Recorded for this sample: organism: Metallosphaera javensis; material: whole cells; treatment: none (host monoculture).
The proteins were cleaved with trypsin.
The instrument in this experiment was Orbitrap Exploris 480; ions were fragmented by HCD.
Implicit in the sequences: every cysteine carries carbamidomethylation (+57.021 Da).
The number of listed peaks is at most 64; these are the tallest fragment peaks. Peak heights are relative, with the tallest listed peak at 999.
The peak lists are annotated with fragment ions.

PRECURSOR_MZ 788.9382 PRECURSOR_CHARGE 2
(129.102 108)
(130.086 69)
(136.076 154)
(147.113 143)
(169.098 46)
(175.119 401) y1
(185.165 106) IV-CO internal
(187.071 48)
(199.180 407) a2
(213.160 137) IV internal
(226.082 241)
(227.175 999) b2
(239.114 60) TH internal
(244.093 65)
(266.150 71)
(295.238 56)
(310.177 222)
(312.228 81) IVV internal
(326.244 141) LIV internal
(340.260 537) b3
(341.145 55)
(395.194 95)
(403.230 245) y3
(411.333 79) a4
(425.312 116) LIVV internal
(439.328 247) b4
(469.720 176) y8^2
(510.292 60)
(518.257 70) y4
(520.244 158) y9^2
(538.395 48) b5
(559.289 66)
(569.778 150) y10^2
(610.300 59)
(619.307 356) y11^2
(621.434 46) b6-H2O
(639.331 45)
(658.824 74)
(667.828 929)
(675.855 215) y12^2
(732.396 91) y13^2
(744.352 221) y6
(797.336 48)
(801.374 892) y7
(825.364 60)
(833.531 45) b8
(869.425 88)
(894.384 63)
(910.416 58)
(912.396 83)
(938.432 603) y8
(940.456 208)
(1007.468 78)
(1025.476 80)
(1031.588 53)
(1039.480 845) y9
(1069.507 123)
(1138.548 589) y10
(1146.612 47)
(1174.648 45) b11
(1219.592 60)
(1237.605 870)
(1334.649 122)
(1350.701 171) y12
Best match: ILIVVTHGPEDLDR
Match confidence: 99%
Mods: none
Chemical formula: C70H117N19O22
Precursor mass error: -0.1 ppm
Share of listed intensity explained: 64%
Bond coverage: 11 of 13
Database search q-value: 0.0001